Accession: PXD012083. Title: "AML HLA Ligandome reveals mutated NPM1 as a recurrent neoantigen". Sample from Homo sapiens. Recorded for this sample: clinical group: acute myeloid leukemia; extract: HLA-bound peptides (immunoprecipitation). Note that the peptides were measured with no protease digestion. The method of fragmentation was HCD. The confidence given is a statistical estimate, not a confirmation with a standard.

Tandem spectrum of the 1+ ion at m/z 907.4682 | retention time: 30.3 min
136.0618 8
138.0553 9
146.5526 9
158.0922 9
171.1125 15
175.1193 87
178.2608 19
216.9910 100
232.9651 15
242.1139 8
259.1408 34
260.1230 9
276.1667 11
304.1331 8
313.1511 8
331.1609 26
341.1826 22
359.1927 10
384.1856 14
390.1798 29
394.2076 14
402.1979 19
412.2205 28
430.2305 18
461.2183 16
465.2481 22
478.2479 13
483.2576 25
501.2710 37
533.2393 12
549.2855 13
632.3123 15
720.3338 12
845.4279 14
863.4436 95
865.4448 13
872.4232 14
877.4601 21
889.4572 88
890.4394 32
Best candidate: AVSTAAMTR (confidence 99%)
Mods: none | Chemical formula: C36H66N12O13S | Calculated monoisotopic mass: 906.4593 Da | Mass error: +1.8 ppm | Protein match: Host cell factor 1 (HCFC1, P51610) | Precursor neutral mass: 906.461 Da | Stretches of unproven order: A1-V2, S3-T4
Annotation:
136.0618 8 none
138.0553 9 none
146.5526 9 none
158.0922 9 none
171.1125 15 b2
175.1193 87 y1
178.2608 19 none
216.9910 100 none
232.9651 15 none
242.1139 8 int STA-H2O
259.1408 34 none
260.1230 9 int STA
276.1667 11 y2
304.1331 8 int AMT
313.1511 8 none
331.1609 26 int STAA
341.1826 22 b4-H2O
359.1927 10 b4
384.1856 14 none
390.1798 29 none
394.2076 14 none
402.1979 19 none
412.2205 28 b5-H2O
430.2305 18 b5
461.2183 16 y4-NH3
465.2481 22 none
478.2479 13 y4
483.2576 25 b6-H2O
501.2710 37 b6
533.2393 12 none
549.2855 13 y5
632.3123 15 b7
720.3338 12 y7-NH3
845.4279 14 none
863.4436 95 none
865.4448 13 none
872.4232 14 none
877.4601 21 none
889.4572 88 prec-H2O
890.4394 32 prec-NH3